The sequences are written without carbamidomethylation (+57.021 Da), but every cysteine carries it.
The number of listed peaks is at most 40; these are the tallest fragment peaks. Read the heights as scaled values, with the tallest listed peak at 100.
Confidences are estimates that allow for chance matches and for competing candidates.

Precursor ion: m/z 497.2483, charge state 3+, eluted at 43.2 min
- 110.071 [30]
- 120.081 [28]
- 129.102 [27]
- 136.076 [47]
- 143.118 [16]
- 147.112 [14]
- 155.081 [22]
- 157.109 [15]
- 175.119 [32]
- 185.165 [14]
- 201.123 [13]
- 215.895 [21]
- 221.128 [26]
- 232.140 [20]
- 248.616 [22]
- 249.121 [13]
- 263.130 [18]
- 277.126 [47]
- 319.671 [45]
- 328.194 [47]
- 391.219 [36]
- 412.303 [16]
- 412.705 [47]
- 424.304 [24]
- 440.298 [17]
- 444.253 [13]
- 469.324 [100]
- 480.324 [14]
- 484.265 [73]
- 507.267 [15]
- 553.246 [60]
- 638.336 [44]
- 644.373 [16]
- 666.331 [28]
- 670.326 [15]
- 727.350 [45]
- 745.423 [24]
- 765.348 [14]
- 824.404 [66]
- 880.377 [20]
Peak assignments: 175.12 y1 +R; 507.27 y4 +NAF; 670.33 y5 +Y; 727.35 y6 +G; 824.40 y7 +P; 412.71 y7 2+; 248.62 b4 2+; 553.25 b5 +G; 277.13 b5 2+; 666.33 b6 +L; 157.11 y1-H2O; 638.34 a6; 155.08 int. PG; 110.07 Imm-H; 120.08 Imm-F; 136.08 Imm-Y
Rank 1: SRDHGLPGYNAFR [secure]
Modified residues: none
Molecular formula: C65H96N22O19
Precursor error: +0.6 ppm
Explained intensity: 47%
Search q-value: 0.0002
Order taken from the database: S1-H4, N10-F12

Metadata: Digestion: trypsin. Mass spectrometer Q Exactive HF-X, fragmentation HCD.